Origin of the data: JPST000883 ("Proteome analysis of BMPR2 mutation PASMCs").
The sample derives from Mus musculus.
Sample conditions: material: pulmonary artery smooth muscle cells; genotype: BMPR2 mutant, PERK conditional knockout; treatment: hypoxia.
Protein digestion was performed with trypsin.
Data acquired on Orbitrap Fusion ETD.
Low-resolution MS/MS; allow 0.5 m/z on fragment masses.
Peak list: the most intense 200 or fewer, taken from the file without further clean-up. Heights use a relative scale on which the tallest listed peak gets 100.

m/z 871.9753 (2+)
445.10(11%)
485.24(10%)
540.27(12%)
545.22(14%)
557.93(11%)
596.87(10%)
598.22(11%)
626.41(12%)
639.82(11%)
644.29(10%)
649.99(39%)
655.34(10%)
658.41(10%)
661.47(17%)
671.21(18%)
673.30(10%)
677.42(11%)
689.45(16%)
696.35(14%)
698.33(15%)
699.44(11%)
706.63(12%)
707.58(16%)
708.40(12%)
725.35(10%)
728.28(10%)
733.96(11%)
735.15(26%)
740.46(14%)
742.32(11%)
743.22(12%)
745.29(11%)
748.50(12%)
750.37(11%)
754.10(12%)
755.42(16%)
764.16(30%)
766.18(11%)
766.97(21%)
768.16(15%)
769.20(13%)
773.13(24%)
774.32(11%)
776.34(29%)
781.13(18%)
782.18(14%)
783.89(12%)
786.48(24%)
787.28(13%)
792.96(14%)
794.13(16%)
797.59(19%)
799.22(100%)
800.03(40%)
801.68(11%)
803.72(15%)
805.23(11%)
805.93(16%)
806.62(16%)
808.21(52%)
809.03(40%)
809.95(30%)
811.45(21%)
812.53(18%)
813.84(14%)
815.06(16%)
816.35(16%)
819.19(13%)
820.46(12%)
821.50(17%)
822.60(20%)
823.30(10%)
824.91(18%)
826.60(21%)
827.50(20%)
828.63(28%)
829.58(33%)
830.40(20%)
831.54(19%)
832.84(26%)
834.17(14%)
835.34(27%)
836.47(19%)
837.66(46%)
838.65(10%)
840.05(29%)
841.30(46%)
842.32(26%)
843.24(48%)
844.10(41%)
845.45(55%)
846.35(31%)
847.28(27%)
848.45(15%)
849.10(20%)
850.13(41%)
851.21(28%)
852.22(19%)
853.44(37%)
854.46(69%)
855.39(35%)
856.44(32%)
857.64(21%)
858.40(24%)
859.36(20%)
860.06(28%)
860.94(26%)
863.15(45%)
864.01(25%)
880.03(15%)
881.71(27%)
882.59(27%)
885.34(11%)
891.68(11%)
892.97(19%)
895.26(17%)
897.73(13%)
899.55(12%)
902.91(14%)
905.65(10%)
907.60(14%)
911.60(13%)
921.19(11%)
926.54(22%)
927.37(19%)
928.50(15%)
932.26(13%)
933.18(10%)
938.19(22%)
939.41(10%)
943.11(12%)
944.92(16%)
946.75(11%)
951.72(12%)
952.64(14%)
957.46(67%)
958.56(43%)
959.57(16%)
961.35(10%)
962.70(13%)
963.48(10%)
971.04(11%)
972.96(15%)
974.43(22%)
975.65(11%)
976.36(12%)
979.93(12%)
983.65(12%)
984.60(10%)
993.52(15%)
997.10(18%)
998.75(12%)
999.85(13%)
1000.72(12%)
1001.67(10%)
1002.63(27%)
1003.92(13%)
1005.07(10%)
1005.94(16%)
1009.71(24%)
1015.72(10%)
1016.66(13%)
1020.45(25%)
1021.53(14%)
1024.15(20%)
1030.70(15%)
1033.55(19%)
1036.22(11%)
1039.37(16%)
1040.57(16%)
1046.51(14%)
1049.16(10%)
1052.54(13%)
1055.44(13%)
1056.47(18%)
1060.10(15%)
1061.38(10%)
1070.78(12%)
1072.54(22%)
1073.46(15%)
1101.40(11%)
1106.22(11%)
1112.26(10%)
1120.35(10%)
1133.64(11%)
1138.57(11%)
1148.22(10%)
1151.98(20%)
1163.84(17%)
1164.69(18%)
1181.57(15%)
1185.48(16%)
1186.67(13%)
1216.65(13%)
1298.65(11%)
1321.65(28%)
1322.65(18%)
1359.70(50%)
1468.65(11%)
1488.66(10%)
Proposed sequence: SEIDLLDIRHEFKK
Match probability: 0.99
Modifications: none; Formula: C78H127N21O24; Calculated monoisotopic mass: 1741.9363 Da; Mass error: -0.1 ppm; Share of listed intensity explained: 10%; Protein: Annexin A3 (Anxa3, O35639); Protein positions: 280-293; Taxon: Mus musculus; Order not fixed by the main ion series: S1-E2, I3-D4, R9-E11
Assigned peaks: 445.10 [b4] | 540.27 [b5-H2O] | 649.99 [y10++] | 764.16 [y12++] | 786.48 [b7] | 863.15 [p-H2O++] | 899.55 [b8] | 957.46 [y7] | 958.56 [y7 iso1] | 1072.54 [y8] | 1073.46 [y8 iso1] | 1298.65 [y10] | 1321.65 [b11] | 1322.65 [b11 iso1] | 1468.65 [b12]